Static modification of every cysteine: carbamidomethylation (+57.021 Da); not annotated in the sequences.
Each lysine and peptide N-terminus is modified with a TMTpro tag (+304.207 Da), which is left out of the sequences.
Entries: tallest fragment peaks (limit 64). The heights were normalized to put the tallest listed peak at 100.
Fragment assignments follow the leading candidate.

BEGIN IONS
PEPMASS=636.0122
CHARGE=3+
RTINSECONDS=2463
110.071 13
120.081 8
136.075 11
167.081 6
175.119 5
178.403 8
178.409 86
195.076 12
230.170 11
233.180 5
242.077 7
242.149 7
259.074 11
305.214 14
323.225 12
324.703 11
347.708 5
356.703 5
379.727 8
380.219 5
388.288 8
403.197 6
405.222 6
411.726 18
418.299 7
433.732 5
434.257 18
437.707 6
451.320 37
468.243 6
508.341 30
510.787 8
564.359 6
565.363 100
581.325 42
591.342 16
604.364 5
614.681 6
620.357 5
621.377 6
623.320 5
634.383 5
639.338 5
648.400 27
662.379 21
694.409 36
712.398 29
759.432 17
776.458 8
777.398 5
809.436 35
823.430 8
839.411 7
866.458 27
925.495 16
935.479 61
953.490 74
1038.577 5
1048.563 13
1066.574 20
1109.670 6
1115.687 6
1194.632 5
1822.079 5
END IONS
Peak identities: {"F immonium": 120.081, "internal LQ": 242.149, "whole tag": 305.214, "y4-CH4SO++": 324.703, "y4++": 356.703, "b1": 434.257, "y1": 451.320, "y2": 508.341, "y3": 565.363, "b2": 581.325, "prec-CH4SO+++": 614.681, "y4-CH4SO": 648.400, "b3": 694.409, "y4": 712.398, "y5-CH4SO": 776.458, "b4": 809.436, "y5-NH3": 823.430, "b5": 866.458, "a6": 925.495, "b6-H2O": 935.479, "b6": 953.490, "a7": 1038.577, "b7-H2O": 1048.563, "b7": 1066.574, "b8": 1194.632}
Potential peptides:
1) EFIDGSLQM[Oxidation]GGK, confident
Modified residues: oxidation on M9
Chemical formula: C71[13C]14H138N16[15N]4O26S
Monoisotopic mass: 1905.0163 Da
Precursor mass error: -0.8 ppm
Matched intensity: 62%
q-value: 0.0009
Protein: Serine/threonine/tyrosine-interacting protein (STYX, Q8WUJ0)
Location: 104-115

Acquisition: The analysed material came from Homo sapiens. Conditions of this sample: strain: HCT116; material: cell lysate; extract: soluble fraction after 48-58 °C heat gradient; multiplexed treatments: water control, O-acetyl-ADP-ribose, ADP-ribose, nicotinamide, NAD, AMP (1 mM each). Digestion of the proteins employed trypsin. The instrument was Orbitrap Fusion Lumos, and the fragmentation method was HCD.